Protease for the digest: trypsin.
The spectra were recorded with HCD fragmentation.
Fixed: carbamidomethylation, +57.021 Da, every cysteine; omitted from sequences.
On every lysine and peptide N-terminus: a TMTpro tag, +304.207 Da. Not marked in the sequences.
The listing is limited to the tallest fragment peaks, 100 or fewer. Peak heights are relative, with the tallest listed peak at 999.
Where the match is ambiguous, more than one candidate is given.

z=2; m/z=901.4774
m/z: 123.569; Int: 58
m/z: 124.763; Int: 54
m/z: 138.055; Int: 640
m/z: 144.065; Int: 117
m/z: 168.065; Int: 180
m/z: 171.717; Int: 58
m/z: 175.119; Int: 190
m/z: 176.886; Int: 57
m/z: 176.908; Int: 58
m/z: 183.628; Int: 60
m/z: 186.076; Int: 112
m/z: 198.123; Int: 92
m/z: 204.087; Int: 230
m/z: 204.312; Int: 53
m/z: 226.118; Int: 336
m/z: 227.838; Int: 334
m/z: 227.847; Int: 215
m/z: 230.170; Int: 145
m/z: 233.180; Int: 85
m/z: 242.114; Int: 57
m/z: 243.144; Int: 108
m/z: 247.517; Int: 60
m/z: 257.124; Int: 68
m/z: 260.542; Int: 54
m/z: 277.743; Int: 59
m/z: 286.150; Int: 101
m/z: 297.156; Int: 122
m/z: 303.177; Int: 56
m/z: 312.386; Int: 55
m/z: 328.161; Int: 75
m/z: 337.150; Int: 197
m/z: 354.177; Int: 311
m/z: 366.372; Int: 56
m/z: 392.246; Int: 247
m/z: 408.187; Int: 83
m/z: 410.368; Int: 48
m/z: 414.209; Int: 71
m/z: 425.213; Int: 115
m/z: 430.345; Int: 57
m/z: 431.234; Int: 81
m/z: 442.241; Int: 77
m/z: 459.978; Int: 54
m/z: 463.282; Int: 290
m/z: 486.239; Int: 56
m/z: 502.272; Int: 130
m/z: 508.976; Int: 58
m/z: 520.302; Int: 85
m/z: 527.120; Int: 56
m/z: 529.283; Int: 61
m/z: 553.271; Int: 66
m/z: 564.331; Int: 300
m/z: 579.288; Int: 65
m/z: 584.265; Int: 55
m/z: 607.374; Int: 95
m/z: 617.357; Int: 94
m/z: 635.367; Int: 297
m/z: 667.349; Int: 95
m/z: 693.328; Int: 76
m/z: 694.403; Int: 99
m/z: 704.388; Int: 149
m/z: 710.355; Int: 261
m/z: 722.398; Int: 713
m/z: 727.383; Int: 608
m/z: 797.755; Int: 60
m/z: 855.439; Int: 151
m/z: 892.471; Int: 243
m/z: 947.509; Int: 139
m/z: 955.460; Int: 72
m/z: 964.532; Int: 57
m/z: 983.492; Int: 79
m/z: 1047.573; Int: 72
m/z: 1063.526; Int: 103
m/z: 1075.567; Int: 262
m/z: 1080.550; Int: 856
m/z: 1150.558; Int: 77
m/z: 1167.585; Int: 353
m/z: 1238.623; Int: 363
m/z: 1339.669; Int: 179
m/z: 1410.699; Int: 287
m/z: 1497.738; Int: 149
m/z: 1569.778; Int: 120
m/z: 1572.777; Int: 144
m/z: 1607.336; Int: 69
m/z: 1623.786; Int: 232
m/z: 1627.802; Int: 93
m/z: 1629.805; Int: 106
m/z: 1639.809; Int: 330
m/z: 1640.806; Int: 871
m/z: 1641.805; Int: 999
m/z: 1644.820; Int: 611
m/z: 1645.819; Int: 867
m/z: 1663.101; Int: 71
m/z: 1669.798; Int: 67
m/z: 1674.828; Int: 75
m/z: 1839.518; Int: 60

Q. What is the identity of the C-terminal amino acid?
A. Arginine [R].

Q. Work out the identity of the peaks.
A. 175.119: y1, 286.150: y2-NH3, 297.156: int(PQA), 303.177: y2, 328.161: int(QAQ), 354.177: int(PQQ), 392.246: b1, 414.209: y3-NH3, 425.213: int(QPQA), 431.234: y3, 463.282: b2, 502.272: y4, 553.271: int(PQAQQ), 564.331: b3, 579.288: int(PQQPQ), 607.374: a4, 617.357: b4-H2O, 635.367: b4, 694.403: a5, 704.388: b5-H2O, 710.355: y6-NH3, 722.398: b5, 727.383: y6, 855.439: y7, 892.471: prec-H2O++, 947.509: b7, 983.492: y8, 1047.573: a8, 1063.526: y9-NH3, 1075.567: b8, 1080.550: y9, 1150.558: y10-NH3, 1167.585: y10, 1238.623: y11, 1339.669: y12, 1410.699: y13

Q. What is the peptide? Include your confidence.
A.
- SATASPQQPQAQQR [99%]